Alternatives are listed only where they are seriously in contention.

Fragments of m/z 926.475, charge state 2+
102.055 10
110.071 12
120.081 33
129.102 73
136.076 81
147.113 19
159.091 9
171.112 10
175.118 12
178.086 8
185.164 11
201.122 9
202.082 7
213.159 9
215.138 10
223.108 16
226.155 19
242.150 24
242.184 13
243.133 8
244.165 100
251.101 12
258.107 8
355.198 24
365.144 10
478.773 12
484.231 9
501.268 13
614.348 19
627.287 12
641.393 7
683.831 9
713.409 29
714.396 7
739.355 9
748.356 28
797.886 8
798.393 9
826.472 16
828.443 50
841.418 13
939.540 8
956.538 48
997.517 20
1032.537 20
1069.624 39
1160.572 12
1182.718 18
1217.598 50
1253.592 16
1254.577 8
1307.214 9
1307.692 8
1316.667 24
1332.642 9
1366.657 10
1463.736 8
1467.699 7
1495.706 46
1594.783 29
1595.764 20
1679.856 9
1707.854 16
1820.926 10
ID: GLAFFVGYGVTLSMAYR 99%
PTMs: none | Formula: C88H130N20O22S | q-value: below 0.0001 | Protein: Microsomal glutathione S-transferase 1 (Mgst1, Q91VS7) | Species: Mus musculus | Neutral mass: 1850.935 Da
Peak assignments:
120.081  Imm-F
136.076  Imm-Y
171.112  b2
175.118  y1
242.150  b3
627.287  y5
841.418  y7
997.517  y9
1160.572  y10
1217.598  y11
1316.667  y12
1463.736  y13
Probably mixed in: YSNFDILRDELEVILKDVLQEPK, charge 3, m/z 926.16; its peaks: y1 147.113, y2 244.165, b2 251.101, b3 365.144, y4 501.268, y5 614.348, y7 828.443, y8 956.538, y9 1069.624, b11 1366.657, b12 1495.706, b14 1707.854

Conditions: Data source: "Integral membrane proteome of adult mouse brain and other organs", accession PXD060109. The sample was taken from Mus musculus. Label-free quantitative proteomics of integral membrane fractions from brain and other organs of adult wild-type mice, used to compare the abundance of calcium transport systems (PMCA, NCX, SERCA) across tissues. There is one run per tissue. The sample: genotype: wild type; material: lung; extract: integral membrane fraction (carbonate-extracted); time: adult. The sample was digested using trypsin.